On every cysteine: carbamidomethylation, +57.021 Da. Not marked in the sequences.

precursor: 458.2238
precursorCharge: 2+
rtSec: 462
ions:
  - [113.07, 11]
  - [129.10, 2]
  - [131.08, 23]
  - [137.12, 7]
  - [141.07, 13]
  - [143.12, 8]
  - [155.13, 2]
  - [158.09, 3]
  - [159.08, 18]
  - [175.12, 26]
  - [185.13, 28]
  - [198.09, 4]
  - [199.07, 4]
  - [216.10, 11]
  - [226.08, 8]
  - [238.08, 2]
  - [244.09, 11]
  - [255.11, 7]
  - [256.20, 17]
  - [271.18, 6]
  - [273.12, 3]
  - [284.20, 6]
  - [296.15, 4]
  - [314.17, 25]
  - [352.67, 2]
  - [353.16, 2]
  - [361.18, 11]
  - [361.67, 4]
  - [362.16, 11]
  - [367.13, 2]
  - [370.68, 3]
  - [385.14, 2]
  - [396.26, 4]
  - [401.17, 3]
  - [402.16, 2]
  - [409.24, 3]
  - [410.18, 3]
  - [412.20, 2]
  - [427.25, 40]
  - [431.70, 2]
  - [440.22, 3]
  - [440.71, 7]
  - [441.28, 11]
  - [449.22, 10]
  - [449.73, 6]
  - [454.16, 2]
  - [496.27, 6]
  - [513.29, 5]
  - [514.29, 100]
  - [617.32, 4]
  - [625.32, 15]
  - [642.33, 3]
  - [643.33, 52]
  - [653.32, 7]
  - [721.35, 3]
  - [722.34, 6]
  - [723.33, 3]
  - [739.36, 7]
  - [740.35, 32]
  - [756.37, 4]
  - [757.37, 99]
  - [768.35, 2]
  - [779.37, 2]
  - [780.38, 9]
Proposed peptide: GTNESLER[Label:13C(6)15N(4)]
ID confidence: 0.99
Elemental formula: C29[13C]6H60N8[15N]4O16
Theoretical neutral mass: 914.4333 Da
Share of listed intensity explained: 70%
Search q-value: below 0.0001
Observed mass: 914.433 Da
Peak annotations: a2 (131.08), b2-H2O (141.07), b2 (159.08), y1 (185.13), TN-H2O internal (198.09), TN internal (216.10), NE-H2O internal (226.08), NE internal (244.09), b3-H2O (255.11), b3 (273.12), y2 (314.17), y6-NH3^2 (370.68), b4-NH3 (385.14), b4 (402.16), y3 (427.25), p-H2O^2 (449.22), y4-H2O (496.27), y4 (514.29), y5-H2O (625.32), y5 (643.33), y6-H2O (739.36), y6-NH3 (740.35), y6 (757.37)

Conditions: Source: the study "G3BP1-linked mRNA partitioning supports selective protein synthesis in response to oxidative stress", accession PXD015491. Origin (species): Homo sapiens. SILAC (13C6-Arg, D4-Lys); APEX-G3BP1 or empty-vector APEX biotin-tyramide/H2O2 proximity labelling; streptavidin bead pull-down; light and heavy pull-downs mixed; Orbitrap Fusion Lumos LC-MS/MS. Experimental condition: strain: PC-3; material: cells; extract: streptavidin pull-down of APEX-biotinylated proteins; silac mix: light empty-vector APEX control and heavy APEX-G3BP1. Digestion was done with trypsin. Mass spectrometer: Orbitrap Fusion Lumos. Fragmentation method: HCD.